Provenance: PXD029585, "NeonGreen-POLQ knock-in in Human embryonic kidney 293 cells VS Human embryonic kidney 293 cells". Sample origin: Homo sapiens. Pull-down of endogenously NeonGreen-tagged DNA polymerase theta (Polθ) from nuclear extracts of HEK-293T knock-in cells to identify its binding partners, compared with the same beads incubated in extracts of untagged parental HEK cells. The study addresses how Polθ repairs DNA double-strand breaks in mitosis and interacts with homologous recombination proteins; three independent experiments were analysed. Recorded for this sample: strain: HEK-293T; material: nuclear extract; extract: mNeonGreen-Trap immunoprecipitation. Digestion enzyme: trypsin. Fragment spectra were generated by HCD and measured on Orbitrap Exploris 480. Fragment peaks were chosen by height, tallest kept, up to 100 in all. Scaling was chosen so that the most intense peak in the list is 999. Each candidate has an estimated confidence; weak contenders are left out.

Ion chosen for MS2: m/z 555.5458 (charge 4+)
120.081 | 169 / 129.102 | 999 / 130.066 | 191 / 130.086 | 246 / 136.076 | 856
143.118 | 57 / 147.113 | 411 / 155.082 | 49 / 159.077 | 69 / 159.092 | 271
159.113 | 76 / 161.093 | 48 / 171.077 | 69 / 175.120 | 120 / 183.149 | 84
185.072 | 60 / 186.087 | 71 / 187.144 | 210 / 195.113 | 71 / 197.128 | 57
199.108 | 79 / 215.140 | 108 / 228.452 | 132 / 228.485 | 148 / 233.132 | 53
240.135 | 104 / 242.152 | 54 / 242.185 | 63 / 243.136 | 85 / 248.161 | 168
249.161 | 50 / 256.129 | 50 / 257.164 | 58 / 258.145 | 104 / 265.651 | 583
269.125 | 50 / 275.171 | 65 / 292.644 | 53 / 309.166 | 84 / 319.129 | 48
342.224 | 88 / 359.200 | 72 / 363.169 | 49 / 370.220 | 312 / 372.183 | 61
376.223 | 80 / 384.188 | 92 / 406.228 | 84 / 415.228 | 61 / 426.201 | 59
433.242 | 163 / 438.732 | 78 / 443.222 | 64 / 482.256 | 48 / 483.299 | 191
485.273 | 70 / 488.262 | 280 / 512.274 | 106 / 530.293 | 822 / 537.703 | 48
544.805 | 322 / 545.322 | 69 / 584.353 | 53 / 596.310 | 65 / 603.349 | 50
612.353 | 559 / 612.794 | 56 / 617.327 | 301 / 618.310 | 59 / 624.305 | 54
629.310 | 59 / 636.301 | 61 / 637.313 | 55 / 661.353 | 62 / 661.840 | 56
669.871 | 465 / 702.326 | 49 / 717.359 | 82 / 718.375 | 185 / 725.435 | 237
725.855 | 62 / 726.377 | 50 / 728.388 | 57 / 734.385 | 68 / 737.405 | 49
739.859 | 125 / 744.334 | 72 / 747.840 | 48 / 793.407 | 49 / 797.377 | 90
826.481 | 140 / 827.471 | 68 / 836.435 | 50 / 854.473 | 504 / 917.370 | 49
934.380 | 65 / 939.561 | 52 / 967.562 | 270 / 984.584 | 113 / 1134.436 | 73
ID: RNVLELEIKQDYTSPGTQK
Certainty: 0.99
Not ruled out: n/a
Mods: none | Precursor error: -2.4 ppm | Share of listed intensity explained: 64% | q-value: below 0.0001 | Neutral mass: 2218.154 Da
Peaks accounted for: 129.102 [y(1)-H2O]; 130.086 [y(1)-NH3]; 136.076 [imm Y]; 147.113 [y(1)]; 155.082 [internal PG]; 159.077 [internal GT]; 215.140 [internal LE-CO]; 242.152 [b(4)++]; 242.185 [internal IK]; 243.136 [internal LE]; 256.129 [internal PGT]; 257.164 [y(2)-H2O]; 258.145 [y(2)-NH3]; 265.651 [y(5)++]; 275.171 [y(2)]; 309.166 [y(6)++]; 342.224 [a(3)]; 359.200 [y(3)-NH3]; 370.220 [b(3)]; 376.223 [y(3)]; 384.188 [internal PGTQ]; 415.228 [y(4)-H2O]; 433.242 [y(4)]; 483.299 [b(4)]; 485.273 [internal IKQD]; 512.274 [y(5)-H2O]; 530.293 [y(5)]; 584.353 [a(5)]; 596.310 [b(15)+++]; 603.349 [b(10)-H2O++]; 612.353 [b(5)]; 617.327 [y(6)]; 618.310 [y(11)-NH3++]; 661.353 [b(11)-NH3++]; 669.871 [b(11)++]; 718.375 [y(7)]; 725.435 [b(6)]; 793.407 [b(13)-NH3++]; 826.481 [a(7)]; 836.435 [b(14)-H2O++]; 854.473 [b(7)]; 939.561 [a(8)]; 967.562 [b(8)]